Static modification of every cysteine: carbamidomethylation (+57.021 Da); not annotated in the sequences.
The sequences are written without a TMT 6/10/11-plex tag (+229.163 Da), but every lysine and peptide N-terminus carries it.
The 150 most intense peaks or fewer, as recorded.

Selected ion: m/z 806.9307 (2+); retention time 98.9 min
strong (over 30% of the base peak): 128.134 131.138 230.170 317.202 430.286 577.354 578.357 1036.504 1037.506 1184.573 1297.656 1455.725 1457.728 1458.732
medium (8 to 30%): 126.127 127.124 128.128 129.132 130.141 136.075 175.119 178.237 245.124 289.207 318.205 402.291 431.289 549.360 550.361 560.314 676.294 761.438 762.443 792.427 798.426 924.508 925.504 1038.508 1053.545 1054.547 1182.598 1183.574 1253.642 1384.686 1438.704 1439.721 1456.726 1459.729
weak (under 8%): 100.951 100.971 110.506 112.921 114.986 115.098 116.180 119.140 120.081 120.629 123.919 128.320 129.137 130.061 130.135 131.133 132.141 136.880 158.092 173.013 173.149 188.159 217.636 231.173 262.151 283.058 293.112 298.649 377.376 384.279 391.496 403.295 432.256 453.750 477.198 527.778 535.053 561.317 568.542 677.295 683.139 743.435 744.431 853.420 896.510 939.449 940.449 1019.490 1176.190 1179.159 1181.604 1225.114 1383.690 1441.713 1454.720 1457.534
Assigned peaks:
ion	m/z
y(1) +R	175.12
y(2) +S	262.15
y(4) +AV	432.26
y(5) +Q	560.31
y(8) +SYE	939.45
y(9) +P	1036.50
y(10) +F	1183.57
b(1) +S	317.20
b(2) +L	430.29
b(3) +F	577.35
b(5) +PS	761.44
b(6) +Y	924.51
b(7) +E	1053.55
b(8) +Q	1181.60
y(1)-NH3	158.09
y(2)-NH3	245.12
b(5)-H2O	743.44
a(1)	289.21
a(2)	402.29
a(3)	549.36
a(6)	896.51
int YE	293.11
int PSYE	477.20
int PSYEQA	676.29
imm(F)	120.08
imm(Y)	136.08
intact tag	230.17
tag reporter	126.13
tag reporter	127.12
tag reporter	128.13
tag reporter	128.13
tag reporter	129.13
tag reporter	129.14
tag reporter	130.14
tag reporter	130.14
tag reporter	131.13
tag reporter	131.14
tag reporter iso1	132.14
intact tag iso1	231.17
b(1) iso1	318.21
a(2) iso1	403.30
b(2) iso1	431.29
a(3) iso1	550.36
y(5) iso1	561.32
b(3) iso1	578.36
int PSYEQA iso1	677.30
y(8) iso1	940.45
Possible peptides:
1. SLFPSYEQAVSR (prob. 0.99)
Monoisotopic mass: 1611.8460 Da; Precursor mass error: +0.5 ppm; Matched intensity: 55%; Bonds covered: 10 of 11; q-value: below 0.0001; From protein: Carbonic anhydrase (CA2, A0ABI7XXQ5); Location: 49-60; Taxon: Felis catus; Observed mass: 1611.847 Da

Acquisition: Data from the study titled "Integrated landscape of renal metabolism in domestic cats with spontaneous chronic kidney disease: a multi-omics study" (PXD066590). The sample derives from Felis catus. The study profiles metabolic reprogramming in the kidneys of domestic cats with spontaneous chronic kidney disease, comparing healthy controls, early-stage (IRIS 1/2) and late-stage (IRIS 3/4) CKD. Renal cortex and medulla proteomes were measured with TMT 6-plex multiplexing, with pooled reference channels in every set, alongside serum metabolomics and tissue RNA-seq. The sample: material: kidney medulla. Digest: trypsin. For these measurements the instrument was Orbitrap Fusion Lumos.